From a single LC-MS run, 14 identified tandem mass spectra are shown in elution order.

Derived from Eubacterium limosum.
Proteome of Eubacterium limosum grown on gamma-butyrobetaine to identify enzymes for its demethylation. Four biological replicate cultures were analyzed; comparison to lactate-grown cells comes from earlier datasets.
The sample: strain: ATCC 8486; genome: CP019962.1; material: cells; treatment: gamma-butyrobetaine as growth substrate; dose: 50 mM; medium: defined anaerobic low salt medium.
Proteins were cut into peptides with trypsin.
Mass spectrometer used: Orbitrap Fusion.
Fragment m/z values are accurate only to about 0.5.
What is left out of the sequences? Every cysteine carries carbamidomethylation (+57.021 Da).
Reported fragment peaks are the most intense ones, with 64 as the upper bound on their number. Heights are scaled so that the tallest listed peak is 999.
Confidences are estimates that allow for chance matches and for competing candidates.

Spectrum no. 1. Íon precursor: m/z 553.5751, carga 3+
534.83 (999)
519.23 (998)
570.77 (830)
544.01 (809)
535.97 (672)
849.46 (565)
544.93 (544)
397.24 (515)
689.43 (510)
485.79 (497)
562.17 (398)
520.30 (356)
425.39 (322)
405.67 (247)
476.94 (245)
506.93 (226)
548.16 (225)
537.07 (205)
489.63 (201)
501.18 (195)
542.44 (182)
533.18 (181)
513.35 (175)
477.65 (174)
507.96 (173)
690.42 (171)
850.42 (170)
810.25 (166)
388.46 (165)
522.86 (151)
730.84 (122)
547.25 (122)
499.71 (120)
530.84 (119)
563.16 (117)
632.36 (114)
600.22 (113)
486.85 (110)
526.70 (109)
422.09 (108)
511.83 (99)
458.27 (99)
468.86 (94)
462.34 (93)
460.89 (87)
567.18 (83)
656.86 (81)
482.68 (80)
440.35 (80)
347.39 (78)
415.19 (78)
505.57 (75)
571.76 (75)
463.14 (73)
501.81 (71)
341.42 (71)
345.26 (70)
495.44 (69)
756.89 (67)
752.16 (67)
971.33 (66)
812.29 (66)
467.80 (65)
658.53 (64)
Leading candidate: AHDENNECGIGDTVK
Match confidence: almost certain, 99%
Next best: n/a
Fragment assignments:
y5 519.23
b10(2+) 570.77
y8 849.46
y7 689.43
b8(2+) 485.79
y5 iso1 520.30
y8(2+) 425.39
b7(2+) 405.67
b8-H2O(2+) 476.94
y9(2+) 489.63
y7 iso1 690.42
y8 iso1 850.42
b7 810.25
y6 632.36
y4 462.34
b5 567.18
b12(2+) 656.86
y3 347.39
b6(2+) 341.42
y7(2+) 345.26
b14(2+) 756.89

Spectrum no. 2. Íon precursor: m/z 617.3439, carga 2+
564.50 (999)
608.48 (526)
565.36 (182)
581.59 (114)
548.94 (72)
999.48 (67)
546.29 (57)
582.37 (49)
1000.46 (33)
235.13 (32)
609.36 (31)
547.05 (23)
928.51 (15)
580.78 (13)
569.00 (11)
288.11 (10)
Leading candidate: HPACPVAVGVVK
Match confidence: highly likely, 90%
Next best: n/a
Fragment assignments:
precursor-H2O(2+) 608.48
y11(2+) 548.94
y10 999.48
b5-NH3 546.29
y10 iso1 1000.46
b2 235.13
y9 928.51
b3-H2O 288.11

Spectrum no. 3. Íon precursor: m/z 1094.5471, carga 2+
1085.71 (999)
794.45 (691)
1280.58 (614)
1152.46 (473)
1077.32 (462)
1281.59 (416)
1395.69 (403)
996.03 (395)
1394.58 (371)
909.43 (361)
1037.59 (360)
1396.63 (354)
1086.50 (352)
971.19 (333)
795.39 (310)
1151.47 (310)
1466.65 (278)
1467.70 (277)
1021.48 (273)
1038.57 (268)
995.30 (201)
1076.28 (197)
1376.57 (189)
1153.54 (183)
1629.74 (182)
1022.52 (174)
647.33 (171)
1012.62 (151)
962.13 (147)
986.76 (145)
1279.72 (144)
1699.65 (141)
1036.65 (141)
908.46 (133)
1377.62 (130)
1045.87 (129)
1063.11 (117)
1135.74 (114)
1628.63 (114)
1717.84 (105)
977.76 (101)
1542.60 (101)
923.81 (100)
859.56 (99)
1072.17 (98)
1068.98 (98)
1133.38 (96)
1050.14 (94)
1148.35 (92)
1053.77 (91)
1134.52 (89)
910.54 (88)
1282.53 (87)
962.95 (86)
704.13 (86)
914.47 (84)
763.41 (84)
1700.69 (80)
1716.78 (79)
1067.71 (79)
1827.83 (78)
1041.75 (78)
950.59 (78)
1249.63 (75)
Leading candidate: VVGSESYADKDKDFSAQLTK
Match confidence: almost certain, 99%
Next best: n/a
Fragment assignments:
precursor-H2O(2+) 1085.71
y7 794.45
y11 1280.58
y10 1152.46
y11 iso1 1281.59
y12 1395.69
b13 1394.58
y8 909.43
y9 1037.59
y12 iso1 1396.63
b18(2+) 971.19
y7 iso1 795.39
b11 1151.47
y13 1466.65
y13 iso1 1467.70
b19(2+) 1021.48
y9 iso1 1038.57
b13-H2O 1376.57
y10 iso1 1153.54
y14 1629.74
y6 647.33
b16 1699.65
b9 908.46
b13-H2O iso1 1377.62
b15 1628.63
y15 iso1 1717.84
b11-H2O 1133.38
y8 iso1 910.54
b17(2+) or y16-H2O(2+) 914.47
b16 iso1 1700.69
y15 1716.78

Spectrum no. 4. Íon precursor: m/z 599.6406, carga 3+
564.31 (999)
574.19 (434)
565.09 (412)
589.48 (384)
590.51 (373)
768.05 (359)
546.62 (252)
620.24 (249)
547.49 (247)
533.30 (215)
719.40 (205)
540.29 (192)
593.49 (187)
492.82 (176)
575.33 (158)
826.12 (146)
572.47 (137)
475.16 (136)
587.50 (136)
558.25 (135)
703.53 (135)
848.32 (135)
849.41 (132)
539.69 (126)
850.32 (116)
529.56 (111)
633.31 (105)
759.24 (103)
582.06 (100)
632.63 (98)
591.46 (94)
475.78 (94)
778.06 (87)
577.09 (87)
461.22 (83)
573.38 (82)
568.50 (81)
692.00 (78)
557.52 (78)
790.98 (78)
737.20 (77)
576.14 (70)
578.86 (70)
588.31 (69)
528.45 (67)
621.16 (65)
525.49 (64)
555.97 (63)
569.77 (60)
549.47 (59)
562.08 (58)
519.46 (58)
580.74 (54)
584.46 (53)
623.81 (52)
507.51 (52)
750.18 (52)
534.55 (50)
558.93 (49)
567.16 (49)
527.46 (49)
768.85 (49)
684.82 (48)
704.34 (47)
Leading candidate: VHTGVGVAEVEVSDDGVK
Match confidence: almost certain, 99%
Next best: n/a
Fragment assignments:
y11(2+) 574.19
b12(2+) 589.48
y6 620.24
y5 533.30
y7 719.40
b17(2+) 826.12
b10(2+) 475.16
y8 848.32
b11(2+) 539.69
y6 iso1 621.16

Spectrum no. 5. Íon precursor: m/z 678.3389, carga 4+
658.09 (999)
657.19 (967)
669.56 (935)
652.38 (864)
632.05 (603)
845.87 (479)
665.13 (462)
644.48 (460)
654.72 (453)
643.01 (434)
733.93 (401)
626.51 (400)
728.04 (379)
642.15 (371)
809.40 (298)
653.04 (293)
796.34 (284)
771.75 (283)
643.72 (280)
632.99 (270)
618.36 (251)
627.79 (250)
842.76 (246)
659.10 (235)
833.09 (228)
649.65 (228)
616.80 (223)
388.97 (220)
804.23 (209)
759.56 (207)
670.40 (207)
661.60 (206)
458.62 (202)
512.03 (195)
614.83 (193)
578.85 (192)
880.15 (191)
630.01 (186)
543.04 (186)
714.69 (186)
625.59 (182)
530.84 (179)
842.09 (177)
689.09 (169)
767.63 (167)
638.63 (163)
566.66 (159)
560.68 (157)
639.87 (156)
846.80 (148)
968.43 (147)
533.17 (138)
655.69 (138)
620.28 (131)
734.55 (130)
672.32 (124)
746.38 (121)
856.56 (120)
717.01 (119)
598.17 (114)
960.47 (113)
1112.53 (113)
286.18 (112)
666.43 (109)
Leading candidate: GEVLLHSLEAQHIYVSTGSACSSHK
Match confidence: almost certain, 99%
Next best: n/a
Fragment assignments:
b12(2+) 658.09
b15(2+) 845.87
y20(3+) 733.93
y12(2+) 642.15
y5 618.36
b16-H2O(2+) 880.15
b13(2+) 714.69
y14(2+) 767.63
y6-NH3 672.32
b9-H2O 960.47
b3 286.18

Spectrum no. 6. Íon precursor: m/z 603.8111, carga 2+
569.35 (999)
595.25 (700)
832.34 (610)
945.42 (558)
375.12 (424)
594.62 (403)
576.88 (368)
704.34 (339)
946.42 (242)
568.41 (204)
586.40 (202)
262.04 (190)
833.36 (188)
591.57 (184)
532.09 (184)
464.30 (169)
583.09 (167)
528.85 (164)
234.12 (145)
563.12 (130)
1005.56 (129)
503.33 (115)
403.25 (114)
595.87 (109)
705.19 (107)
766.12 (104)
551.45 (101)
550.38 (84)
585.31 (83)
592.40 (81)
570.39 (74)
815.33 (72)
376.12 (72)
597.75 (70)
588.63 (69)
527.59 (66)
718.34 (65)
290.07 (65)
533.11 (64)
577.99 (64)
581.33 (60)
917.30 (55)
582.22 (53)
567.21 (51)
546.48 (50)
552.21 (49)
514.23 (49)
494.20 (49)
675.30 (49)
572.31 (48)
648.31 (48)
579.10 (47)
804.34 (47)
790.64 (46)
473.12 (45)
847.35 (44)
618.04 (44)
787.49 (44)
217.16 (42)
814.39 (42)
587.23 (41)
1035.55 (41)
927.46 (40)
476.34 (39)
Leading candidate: NFIQTAELDR
Match confidence: almost certain, 99%
Next best: n/a
Fragment assignments:
y7 832.34
y8 945.42
b3 375.12
precursor-H2O(2+) 594.62
y6 704.34
y8 iso1 946.42
b2 262.04
y7 iso1 833.36
y4 532.09
y8-H2O(2+) 464.30
a2 234.12
b4 503.33
y3 403.25
y6 iso1 705.19
y5-H2O 585.31
y7-NH3 815.33
b3 iso1 376.12
y2 290.07
y4 iso1 533.11
b8 917.30
y4-H2O 514.23
b6 675.30
b7 804.34
y7-H2O 814.39
y8-H2O 927.46

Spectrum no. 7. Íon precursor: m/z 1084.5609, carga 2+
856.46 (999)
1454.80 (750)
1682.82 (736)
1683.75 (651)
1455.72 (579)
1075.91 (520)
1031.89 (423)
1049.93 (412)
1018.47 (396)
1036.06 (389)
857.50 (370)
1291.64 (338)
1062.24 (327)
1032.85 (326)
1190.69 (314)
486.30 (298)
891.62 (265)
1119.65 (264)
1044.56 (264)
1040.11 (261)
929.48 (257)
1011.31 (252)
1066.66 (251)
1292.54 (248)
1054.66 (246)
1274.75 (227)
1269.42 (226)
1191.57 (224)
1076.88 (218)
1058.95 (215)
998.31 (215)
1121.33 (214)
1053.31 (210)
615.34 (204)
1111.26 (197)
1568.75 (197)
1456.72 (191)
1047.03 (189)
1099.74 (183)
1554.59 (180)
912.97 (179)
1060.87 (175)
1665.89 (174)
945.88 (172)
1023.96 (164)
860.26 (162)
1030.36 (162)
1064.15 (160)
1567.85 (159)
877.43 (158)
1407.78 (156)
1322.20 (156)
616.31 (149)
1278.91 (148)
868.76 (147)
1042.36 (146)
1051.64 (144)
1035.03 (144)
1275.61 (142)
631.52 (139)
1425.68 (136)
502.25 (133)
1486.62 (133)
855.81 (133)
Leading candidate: VTGEVDIYTATQFKEPIEK
Match confidence: almost certain, 99%
Next best: n/a
Fragment assignments:
y12 1454.80
y14 or b15 1682.82
y12 iso1 1455.72
precursor-H2O(2+) 1075.91
y8 1018.47
y11 1291.64
y10 1190.69
b5 or y4 486.30
y15(2+) 891.62
y9 1119.65
y11 iso1 1292.54
y10 iso1 1191.57
y5 615.34
y14-NH3 or b15-NH3 1665.89
y13 1567.85
b8 877.43
b13-H2O 1407.78
y18(2+) 1035.03
b13 1425.68

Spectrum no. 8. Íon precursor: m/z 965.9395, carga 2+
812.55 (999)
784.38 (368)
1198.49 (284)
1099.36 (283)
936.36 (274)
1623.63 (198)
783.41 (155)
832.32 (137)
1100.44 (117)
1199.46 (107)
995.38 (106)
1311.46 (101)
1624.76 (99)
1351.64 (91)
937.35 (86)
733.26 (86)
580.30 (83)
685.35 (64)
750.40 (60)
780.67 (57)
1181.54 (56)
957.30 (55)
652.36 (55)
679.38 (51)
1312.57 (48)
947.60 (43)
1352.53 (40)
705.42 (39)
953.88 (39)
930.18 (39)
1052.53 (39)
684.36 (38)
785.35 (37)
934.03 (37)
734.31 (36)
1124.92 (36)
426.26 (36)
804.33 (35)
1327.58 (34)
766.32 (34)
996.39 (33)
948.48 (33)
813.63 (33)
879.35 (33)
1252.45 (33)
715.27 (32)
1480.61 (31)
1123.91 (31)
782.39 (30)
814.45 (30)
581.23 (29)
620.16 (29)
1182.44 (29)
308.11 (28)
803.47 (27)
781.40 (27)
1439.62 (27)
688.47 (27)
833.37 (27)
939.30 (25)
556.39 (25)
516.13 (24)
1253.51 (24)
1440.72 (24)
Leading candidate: FCPSGAIVYGEAVEM(ox)ER
Match confidence: almost certain, 99%
Next best: n/a
Fragment assignments:
y15(2+) 812.55
y10 1198.49
y9 1099.36
y8 936.36
y15 1623.63
b8 832.32
y9 iso1 1100.44
y10 iso1 1199.46
b9 995.38
y11 1311.46
y15 iso1 1624.76
b13 1351.64
y8 iso1 937.35
b7 733.26
y4 580.30
y6 750.40
y5 679.38
y11 iso1 1312.57
b13 iso1 1352.53
a7 705.42
b10 1052.53
b7 iso1 734.31
a8 804.33
b9 iso1 996.39
y7 879.35
b12 1252.45
b7-H2O 715.27
b14 1480.61
y4 iso1 581.23
b6 620.16
b2 308.11
y13 1439.62
b8 iso1 833.37
b12 iso1 1253.51
y13 iso1 1440.72

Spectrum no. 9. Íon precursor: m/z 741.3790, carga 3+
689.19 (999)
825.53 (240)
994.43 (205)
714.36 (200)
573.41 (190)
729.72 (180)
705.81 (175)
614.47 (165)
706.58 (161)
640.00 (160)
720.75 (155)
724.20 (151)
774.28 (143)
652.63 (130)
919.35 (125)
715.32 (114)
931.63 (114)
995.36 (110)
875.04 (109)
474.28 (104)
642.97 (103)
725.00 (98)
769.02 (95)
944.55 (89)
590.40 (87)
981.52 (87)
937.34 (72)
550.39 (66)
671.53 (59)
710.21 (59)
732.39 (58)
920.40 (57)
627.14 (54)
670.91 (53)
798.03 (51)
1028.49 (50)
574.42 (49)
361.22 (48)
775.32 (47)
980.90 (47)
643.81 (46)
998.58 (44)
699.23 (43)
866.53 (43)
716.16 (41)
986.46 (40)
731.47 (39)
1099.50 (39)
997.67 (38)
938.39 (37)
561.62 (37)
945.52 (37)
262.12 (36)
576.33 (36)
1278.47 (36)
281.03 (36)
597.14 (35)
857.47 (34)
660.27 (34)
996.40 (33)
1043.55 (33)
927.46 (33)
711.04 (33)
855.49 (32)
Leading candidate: QEGFNQTNPYVSNGIVIVSR
Match confidence: highly likely, 90%
Next best: n/a
Fragment assignments:
b15(2+) 825.53
y5 573.41
b11(2+) 640.00
y12(2+) 652.63
b8 919.35
b17(2+) 931.63
b16(2+) 875.04
y4 474.28
b14(2+) 769.02
y9 944.55
b10(2+) 590.40
b8 iso1 920.40
y5 iso1 574.42
y3 361.22
y9 iso1 945.52
y2 262.12
b5 576.33
b11 1278.47
y8 857.47
y10 1043.55

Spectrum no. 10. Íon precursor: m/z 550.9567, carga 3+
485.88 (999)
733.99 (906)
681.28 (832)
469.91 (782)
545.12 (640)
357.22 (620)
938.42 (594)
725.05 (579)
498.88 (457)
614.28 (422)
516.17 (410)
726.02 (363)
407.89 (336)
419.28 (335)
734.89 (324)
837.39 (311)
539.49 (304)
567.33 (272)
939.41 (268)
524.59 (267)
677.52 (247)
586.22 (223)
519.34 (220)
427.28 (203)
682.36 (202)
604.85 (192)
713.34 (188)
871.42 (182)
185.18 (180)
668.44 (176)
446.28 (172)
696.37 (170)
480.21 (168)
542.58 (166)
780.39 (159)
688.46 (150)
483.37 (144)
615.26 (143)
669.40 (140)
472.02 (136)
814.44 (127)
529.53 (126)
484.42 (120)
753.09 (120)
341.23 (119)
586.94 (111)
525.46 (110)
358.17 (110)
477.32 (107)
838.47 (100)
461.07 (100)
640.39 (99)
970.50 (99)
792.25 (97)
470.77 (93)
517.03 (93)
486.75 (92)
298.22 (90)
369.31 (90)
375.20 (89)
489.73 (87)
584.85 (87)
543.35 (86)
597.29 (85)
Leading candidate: ALIANMVTGVNSGFEK
Match confidence: almost certain, 99%
Next best: n/a
Fragment assignments:
b10(2+) 485.88
y14(2+) 733.99
y6 681.28
y9(2+) 469.91
precursor-H2O(3+) 545.12
y9 938.42
b6 614.28
b8(2+) 407.89
y8(2+) 419.28
y8 837.39
y5 567.33
y9 iso1 939.41
y13(2+) 677.52
b12(2+) or a6 586.22
y10(2+) 519.34
b9-H2O(2+) 427.28
y6 iso1 682.36
b7 713.34
b9 871.42
b2 185.18
b7-NH3 696.37
y4 480.21
y7 780.39
b14(2+) 688.46
b5 483.37
b6 iso1 615.26
b8 814.44
b15(2+) 753.09
a4 or y6(2+) 341.23
y8 iso1 838.47
b10 970.50
b3 298.22
b4 369.31
y11(2+) 584.85
b6-NH3 597.29

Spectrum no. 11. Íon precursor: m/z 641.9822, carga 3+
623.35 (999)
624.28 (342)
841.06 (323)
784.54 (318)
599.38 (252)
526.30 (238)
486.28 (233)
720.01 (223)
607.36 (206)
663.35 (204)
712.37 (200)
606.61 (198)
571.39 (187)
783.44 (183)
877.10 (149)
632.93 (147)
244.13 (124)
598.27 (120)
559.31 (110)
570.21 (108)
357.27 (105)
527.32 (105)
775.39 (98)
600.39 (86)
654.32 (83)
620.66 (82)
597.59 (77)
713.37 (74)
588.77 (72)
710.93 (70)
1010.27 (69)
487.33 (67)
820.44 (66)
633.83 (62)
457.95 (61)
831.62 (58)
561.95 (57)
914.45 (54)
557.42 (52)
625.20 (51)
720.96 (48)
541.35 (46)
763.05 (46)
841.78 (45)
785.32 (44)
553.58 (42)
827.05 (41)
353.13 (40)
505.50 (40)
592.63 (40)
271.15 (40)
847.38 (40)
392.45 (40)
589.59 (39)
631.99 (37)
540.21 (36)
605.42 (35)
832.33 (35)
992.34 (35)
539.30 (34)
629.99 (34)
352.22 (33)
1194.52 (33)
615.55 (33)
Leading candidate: ESKEDEEYMAILEIPK
Match confidence: almost certain, 99%
Next best: n/a
Fragment assignments:
b14(2+) 841.06
b13(2+) 784.54
y5 599.38
y4 486.28
b12(2+) 720.01
b11(2+) 663.35
y6 712.37
b10(2+) 606.61
b9(2+) 571.39
y7 783.44
y2 244.13
y14(3+) 570.21
y3 357.27
b13-H2O(2+) 775.39
y5 iso1 600.39
b11-H2O(2+) 654.32
y6 iso1 713.37
b8 1010.27
y4 iso1 487.33
y8(2+) 457.95
y8 914.45
b7 847.38
b8-H2O 992.34
y9(2+) 539.30
b10-H2O 1194.52

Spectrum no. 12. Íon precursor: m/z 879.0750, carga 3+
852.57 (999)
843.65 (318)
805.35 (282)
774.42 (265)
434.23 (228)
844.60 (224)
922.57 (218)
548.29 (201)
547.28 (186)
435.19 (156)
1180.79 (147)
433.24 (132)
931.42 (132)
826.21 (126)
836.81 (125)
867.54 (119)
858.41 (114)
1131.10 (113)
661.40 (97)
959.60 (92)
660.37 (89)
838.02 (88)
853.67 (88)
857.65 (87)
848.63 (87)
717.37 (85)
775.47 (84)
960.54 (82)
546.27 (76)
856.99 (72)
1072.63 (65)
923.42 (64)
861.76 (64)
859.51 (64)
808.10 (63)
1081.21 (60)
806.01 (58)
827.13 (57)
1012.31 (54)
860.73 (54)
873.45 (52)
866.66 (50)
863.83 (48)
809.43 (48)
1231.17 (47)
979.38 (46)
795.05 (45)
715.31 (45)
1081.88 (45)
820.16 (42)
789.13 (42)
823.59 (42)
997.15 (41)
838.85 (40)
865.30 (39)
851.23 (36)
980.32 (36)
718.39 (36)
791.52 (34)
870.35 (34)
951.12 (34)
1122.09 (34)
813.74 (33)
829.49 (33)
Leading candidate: AYTCGHFPQSFEYSSVGGWVVTR
Match confidence: almost certain, 99%
Next best: n/a
Fragment assignments:
y7 774.42
b16-H2O(2+) 922.57
b21(2+) 1180.79
b16(2+) 931.42
b20(2+) 1131.10
y12-H2O(2+) 661.40
y5 660.37
y6 717.37
y7 iso1 775.47
b22(2+) 1231.17
y6 iso1 718.39

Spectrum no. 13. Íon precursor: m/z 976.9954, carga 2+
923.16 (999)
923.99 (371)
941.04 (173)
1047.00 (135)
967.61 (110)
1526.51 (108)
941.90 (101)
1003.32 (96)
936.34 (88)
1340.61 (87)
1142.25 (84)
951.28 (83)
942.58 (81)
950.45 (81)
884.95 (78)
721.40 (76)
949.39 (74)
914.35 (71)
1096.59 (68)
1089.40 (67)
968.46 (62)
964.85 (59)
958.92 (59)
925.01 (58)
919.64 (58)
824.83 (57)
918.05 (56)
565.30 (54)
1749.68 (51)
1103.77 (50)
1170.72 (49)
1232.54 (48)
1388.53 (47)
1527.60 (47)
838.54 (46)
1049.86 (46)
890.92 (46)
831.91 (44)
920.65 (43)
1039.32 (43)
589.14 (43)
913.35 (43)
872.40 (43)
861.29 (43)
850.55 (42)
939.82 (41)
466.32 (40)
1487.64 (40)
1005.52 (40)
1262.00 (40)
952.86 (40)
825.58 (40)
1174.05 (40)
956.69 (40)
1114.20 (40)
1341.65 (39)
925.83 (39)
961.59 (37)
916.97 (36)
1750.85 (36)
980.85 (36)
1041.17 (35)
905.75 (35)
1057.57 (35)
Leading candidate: IANKWDEFVEGVVFDGK
Match confidence: almost certain, 99%
Next best: n/a
Fragment assignments:
precursor-H2O(2+) 967.61
y13 1526.51
y12 1340.61
y15(2+) 884.95
y7 721.40
y9 949.39
y10 1096.59
y5 565.30
b15 1749.68
b10 1232.54
b12 1388.53
y13 iso1 1527.60
y8 850.55
b13 1487.64
y12 iso1 1341.65

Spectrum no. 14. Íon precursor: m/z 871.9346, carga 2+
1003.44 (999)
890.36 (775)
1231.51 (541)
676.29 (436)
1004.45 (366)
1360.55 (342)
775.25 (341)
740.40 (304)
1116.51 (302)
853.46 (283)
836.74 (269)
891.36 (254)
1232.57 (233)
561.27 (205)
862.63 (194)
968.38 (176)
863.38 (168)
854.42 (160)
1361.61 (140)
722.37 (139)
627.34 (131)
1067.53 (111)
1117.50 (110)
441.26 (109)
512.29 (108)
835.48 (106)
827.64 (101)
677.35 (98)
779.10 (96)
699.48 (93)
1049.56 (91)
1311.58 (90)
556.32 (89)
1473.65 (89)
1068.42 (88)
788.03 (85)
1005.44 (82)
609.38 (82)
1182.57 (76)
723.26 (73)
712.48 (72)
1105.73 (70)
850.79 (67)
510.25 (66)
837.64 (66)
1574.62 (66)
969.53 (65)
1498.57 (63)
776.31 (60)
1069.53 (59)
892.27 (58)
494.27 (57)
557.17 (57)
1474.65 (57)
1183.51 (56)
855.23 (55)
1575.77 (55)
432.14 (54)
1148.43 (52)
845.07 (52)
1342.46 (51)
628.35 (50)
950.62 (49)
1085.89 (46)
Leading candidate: APTLEDILDVDEWAR
Match confidence: almost certain, 99%
Next best: n/a
Fragment assignments:
y8 1003.44
y7 890.36
y10 1231.51
y5 676.29
y8 iso1 1004.45
y11 1360.55
y6 775.25
b7 740.40
y9 1116.51
b8 853.46
y7 iso1 891.36
y10 iso1 1232.57
y4 561.27
b9 968.38
b8 iso1 854.42
y11 iso1 1361.61
b7-H2O 722.37
b6 627.34
b10 1067.53
y9 iso1 1117.50
b5 512.29
b8-H2O 835.48
y5 iso1 677.35
y13-H2O(2+) 779.10
b10-H2O 1049.56
b12 1311.58
y12 1473.65
b10 iso1 1068.42
y13(2+) 788.03
b6-H2O 609.38
b11 1182.57
b7-H2O iso1 723.26
y13 1574.62
b9 iso1 969.53
y6 iso1 776.31
b5-H2O 494.27
y12 iso1 1474.65
b11 iso1 1183.51
y13 iso1 1575.77
y3 432.14
b6 iso1 628.35